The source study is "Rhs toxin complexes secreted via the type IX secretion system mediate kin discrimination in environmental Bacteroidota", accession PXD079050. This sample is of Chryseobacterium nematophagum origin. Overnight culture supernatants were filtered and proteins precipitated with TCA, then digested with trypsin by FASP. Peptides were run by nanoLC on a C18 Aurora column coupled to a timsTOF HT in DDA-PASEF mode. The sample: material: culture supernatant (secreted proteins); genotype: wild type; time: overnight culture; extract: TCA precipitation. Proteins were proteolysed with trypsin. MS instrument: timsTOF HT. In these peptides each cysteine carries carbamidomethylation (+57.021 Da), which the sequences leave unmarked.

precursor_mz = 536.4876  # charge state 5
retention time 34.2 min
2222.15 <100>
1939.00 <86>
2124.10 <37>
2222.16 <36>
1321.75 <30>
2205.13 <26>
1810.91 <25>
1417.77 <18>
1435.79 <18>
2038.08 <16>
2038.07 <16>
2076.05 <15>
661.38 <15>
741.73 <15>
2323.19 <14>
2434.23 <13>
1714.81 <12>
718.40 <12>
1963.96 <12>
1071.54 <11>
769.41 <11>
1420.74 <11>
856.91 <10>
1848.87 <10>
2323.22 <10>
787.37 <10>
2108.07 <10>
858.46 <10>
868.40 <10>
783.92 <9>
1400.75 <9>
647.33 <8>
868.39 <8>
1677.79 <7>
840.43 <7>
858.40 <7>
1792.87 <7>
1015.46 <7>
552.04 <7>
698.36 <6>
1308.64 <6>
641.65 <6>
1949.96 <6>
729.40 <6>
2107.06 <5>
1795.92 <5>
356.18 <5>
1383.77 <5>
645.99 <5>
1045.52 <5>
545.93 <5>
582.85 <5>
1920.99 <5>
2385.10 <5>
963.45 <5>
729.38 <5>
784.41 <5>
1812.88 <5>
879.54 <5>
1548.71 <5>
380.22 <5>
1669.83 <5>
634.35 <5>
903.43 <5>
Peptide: LIETPSVKDEMNGTFRVNHHLLK 0.90
Elemental formula: C118H192N34O35S
Theoretical neutral mass: 2677.4010 Da
Error: +0.2 ppm
Explained intensity: 48%
Cleavages seen: 8 of 22
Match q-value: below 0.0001
Explained peaks: 661.38 y11^2; 718.40 y12^2; 783.92 y13^2; 1321.75 y11; 1417.77 y12-18; 1435.79 y12; 1810.91 y15; 1920.99 y16-18; 1939.00 y16; 2038.07 y17; 2108.07 y18-17; 2205.13 y19-17; 2222.15 y19; 2323.19 y20; 2434.23 y21-18